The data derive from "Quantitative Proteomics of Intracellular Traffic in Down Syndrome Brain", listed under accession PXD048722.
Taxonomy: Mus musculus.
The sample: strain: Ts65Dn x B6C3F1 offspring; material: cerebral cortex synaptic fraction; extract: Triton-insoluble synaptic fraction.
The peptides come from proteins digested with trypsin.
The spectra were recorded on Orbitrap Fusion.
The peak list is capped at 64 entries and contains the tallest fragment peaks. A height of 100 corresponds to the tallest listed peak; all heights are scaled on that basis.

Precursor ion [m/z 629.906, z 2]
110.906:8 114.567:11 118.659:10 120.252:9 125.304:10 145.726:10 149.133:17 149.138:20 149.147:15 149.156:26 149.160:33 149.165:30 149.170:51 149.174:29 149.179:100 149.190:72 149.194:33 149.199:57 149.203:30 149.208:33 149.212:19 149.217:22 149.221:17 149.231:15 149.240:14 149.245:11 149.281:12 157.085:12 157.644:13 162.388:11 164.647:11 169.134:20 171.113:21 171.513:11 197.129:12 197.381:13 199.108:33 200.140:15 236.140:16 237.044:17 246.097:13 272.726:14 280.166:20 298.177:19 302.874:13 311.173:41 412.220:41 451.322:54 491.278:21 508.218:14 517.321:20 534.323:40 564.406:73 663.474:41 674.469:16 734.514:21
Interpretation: TPVNLAVLK[TMTpro], very high
Mods: a TMTpro tag on K9; Formula: C52[13C]7H104N12[15N]2O15; Monoisotopic mass: 1257.7981 Da; Cleavages seen: 7 of 8; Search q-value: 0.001; Precursor neutral mass: 1257.797 Da; Residues whose order the peaks leave open: T1-P2
Annotated peaks: 564.406 -> y2+ | 451.322 -> y1+ | 663.474 -> y3+ | 311.173 -> internal PVN | 412.220 -> b4+ | 199.108 -> b2+ | 171.113 -> a2+ | 734.514 -> y4+ | 280.166 -> b3-H2O+ | 298.177 -> b3+